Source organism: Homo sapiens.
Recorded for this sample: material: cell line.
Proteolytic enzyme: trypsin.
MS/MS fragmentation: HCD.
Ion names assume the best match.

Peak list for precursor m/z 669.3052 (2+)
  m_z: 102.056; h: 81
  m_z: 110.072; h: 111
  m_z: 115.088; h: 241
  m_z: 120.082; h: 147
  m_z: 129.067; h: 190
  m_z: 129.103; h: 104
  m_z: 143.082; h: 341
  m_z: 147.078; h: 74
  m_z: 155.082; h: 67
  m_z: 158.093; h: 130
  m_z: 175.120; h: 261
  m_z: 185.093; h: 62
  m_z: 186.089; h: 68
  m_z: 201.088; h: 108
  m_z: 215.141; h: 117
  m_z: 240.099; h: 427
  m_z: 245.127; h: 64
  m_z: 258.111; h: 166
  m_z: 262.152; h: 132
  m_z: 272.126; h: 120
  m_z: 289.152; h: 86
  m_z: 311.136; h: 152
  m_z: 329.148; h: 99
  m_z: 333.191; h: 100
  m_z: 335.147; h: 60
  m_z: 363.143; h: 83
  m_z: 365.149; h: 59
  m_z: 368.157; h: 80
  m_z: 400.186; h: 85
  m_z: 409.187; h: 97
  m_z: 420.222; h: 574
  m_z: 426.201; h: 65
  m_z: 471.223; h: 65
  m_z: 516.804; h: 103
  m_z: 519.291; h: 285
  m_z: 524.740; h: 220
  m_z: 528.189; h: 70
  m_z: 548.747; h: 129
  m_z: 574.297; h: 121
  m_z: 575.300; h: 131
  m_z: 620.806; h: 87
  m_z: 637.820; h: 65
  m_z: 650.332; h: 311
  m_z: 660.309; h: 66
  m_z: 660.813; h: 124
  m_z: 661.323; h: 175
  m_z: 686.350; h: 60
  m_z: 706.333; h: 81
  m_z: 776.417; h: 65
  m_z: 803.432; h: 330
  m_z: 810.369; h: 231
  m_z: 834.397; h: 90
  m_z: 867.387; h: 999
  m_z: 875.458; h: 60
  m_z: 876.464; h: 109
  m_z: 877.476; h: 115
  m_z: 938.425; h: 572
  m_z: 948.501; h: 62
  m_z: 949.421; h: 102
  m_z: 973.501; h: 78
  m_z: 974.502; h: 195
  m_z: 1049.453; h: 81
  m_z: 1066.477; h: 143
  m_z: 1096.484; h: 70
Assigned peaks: 175.120 y1 +R | 262.152 y2 +S | 333.191 y3 +A | 420.222 y4 +S | 519.291 y5 +V | 650.332 y6 +M | 810.369 y7 +C(cam) | 867.387 y8 +G | 938.425 y9 +A | 1066.477 y10 +Q | 143.082 b2 +AA | 272.126 b3 +E | 400.186 b4 +Q | 471.223 b5 +A | 158.093 y1-NH3 | 245.127 y2-NH3 | 1049.453 y10-NH3 | 524.740 y10-H2O++ | 115.088 a2 | 129.067 int AG | 201.088 int AE | 240.099 int EQ-H2O | 258.111 int EQ | 311.136 int AEQ-H2O | 329.148 int AEQ | 102.056 Imm-E
Top candidate: AAEQAGC(cam)MVSASR (almost certain, 99%)
Modifications: carbamidomethylation on C7 | Chemical formula: C51H88N18O20S2 | Error: +7.1 ppm | Bonds covered: 11 of 12 | Taxon: Homo sapiens | Measured neutral mass: 1336.596 Da